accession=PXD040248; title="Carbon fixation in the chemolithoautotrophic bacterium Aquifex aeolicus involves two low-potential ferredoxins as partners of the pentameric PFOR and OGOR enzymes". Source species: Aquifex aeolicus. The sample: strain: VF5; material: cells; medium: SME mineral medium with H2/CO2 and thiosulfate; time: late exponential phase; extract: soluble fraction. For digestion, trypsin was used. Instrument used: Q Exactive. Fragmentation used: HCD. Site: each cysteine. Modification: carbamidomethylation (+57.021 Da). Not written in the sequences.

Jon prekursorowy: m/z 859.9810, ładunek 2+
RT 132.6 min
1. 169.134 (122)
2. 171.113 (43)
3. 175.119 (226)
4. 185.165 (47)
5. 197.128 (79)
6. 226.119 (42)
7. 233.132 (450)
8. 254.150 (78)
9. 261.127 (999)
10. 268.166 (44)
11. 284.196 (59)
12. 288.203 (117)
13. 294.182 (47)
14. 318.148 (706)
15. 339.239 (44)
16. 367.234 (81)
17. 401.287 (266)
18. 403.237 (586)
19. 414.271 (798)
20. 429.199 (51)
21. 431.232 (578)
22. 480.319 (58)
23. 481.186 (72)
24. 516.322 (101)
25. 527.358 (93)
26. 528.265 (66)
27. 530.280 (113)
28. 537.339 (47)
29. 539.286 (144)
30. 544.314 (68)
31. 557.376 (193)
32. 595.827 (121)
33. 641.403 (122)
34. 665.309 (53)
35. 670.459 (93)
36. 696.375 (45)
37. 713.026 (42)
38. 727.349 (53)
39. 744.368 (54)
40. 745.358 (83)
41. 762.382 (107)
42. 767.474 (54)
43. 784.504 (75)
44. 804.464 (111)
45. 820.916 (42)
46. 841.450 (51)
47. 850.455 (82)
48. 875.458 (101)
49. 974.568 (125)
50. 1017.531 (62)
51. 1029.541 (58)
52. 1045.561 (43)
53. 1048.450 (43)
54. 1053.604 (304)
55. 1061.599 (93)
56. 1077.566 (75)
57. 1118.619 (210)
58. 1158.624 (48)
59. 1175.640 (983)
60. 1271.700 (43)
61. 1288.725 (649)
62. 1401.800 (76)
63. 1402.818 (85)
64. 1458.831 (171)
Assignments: y4+ at 414.271 | y5+ at 527.358 | y6+ at 641.403 | y7+ at 804.464 | y9+ at 974.568 | y10+ at 1061.599 | y11+ at 1118.619 | y12+ at 1175.640 | y13+ at 1288.725 | y14+ at 1401.800 | y15+ at 1458.831 | b2+ at 261.127 | b3+ at 318.148 | b4+ at 431.232 | b5+ at 544.314 | y12-NH3+ at 1158.624 | y13-NH3+ at 1271.700 | b2-CH4SO+ at 197.128 | b3-CH4SO+ at 254.150 | b4-CH4SO+ at 367.234 | b5-CH4SO+ at 480.319 | b6-CH4SO+ at 537.339 | a2+ at 233.132 | a4+ at 403.237 | a5+ at 516.322 | internal LG at 171.113 | internal LPG at 268.166 | internal LGI at 284.196
Putative peptide: M(ox)LGIIGGSGLYNLPGIK
ID confidence: 0.99
Calculated monoisotopic mass: 1717.9437 Da
Explained intensity: 70%
Bond coverage: 11 of 16
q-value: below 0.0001
Species: Aquifex aeolicus
Observed mass: 1717.947 Da